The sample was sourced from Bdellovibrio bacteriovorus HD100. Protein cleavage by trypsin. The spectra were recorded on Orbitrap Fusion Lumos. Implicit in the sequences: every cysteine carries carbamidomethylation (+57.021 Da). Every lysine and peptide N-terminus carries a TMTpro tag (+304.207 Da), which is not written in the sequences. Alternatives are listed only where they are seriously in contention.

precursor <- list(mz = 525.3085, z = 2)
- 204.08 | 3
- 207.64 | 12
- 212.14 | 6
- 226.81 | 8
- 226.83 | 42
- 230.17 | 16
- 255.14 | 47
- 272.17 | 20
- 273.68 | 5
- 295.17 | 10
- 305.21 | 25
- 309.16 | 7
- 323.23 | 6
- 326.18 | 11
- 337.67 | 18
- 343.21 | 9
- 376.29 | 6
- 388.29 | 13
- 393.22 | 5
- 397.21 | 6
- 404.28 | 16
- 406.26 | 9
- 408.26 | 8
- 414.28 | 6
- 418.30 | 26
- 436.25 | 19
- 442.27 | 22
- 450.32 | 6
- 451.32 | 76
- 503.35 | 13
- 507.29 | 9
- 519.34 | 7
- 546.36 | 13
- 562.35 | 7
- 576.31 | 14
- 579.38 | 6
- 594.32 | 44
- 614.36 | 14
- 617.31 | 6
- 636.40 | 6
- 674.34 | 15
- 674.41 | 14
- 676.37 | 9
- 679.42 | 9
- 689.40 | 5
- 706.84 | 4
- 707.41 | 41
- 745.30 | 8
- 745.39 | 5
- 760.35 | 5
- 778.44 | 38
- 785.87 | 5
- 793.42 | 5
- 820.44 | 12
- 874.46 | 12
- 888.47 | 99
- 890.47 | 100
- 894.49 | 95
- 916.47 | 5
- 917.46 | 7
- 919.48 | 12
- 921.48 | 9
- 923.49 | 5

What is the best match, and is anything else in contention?
MASLAPR
Confidence in the match: 0.98
Runners-up: none

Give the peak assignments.
- 255.14: y(2)-NH3
- 272.17: y(2)
- 305.21: cleaved tag
- 326.18: y(3)-NH3
- 343.21: y(3)
- 408.26: a(1)
- 436.25: b(1)
- 507.29: b(2)
- 576.31: b(3)-H2O
- 594.32: b(3)
- 614.36: y(6)
- 679.42: a(4)
- 689.40: b(4)-H2O
- 707.41: b(4)
- 778.44: b(5)

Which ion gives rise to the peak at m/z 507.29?
The m/z 507.29 peak is b(2), meaning the first 2 residues (MA), charge 1+.

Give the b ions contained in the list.
b1, b2, b3, b4 and b5.